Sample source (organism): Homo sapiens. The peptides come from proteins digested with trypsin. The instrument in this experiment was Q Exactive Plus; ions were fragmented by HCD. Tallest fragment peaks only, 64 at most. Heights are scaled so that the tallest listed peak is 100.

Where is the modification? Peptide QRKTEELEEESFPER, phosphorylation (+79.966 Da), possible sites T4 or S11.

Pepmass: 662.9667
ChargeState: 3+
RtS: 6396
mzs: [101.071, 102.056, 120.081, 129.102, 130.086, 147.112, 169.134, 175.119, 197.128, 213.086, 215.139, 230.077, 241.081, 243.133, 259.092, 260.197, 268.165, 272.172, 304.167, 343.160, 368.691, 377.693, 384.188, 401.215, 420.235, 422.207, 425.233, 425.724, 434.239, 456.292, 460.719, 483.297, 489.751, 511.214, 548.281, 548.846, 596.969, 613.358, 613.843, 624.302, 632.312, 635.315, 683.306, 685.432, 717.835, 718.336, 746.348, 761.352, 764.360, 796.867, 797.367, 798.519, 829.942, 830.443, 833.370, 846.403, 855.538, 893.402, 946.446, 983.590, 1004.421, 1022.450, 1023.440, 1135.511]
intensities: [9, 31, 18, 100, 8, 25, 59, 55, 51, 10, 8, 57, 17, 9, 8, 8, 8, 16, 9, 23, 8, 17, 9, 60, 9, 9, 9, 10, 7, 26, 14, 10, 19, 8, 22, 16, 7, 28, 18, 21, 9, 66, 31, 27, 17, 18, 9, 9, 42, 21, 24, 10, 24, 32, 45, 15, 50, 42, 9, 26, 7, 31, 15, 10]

It is on T4, making the peptide QRKT[Phospho]EELEEESFPER. On the basis of y5 at 635.315, y6 at 764.360 and y7 at 893.402, the site that fits is T4, not S11.

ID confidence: secure
Annotated peaks: 101.071 [a1], 102.056 [E immonium], 120.081 [F immonium], 175.119 [y1], 304.167 [y2], 377.693 [b6-H3PO4++], 384.188 [y3-NH3], 401.215 [y3], 434.239 [b7-H3PO4++], 548.281 [y4], 635.315 [y5], 746.348 [y6-H2O], 764.360 [y6], 833.370 [b13-H2O++], 893.402 [y7], 1004.421 [y8-H2O], 1022.450 [y8], 1135.511 [y9]